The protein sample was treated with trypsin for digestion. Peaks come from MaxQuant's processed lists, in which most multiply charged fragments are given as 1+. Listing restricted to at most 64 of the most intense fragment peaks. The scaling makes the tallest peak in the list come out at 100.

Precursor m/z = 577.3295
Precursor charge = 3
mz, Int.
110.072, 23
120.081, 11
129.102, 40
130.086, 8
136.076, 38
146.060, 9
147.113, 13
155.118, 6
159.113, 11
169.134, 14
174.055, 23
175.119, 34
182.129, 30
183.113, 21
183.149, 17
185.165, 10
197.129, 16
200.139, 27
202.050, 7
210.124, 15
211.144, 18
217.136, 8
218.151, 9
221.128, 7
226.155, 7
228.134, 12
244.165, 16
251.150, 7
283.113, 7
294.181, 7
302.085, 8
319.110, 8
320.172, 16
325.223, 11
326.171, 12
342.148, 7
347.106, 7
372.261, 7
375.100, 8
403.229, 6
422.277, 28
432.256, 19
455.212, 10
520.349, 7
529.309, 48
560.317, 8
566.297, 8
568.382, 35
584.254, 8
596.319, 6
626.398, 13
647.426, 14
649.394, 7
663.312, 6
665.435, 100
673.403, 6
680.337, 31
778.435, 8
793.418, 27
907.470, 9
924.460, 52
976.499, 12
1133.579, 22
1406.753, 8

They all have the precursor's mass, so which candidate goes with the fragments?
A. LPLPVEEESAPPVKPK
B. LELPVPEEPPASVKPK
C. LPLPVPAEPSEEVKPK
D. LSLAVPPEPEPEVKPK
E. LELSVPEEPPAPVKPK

Result: A, LPLPVEEESAPPVKPK.

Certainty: 99%
Peak labels: y1-H2O = 129.102 | y1-NH3 = 130.086 | y1 = 147.113 | a2 = 183.149 | b2 = 211.144 | y2-H2O = 226.155 | y2 = 244.165 | int(PPV) = 294.181 | int(PVK) = 325.223 | int(PVE) = 326.171 | y3 = 372.261 | int(PPVK) = 422.277 | int(PVEE) = 455.212 | b5 = 520.349 | y5 = 568.382 | int(PVEEE) = 584.254 | b6 = 649.394 | y6 = 665.435 | b7 = 778.435 | b8 = 907.470 | b9-H2O = 976.499 | y13 = 1406.753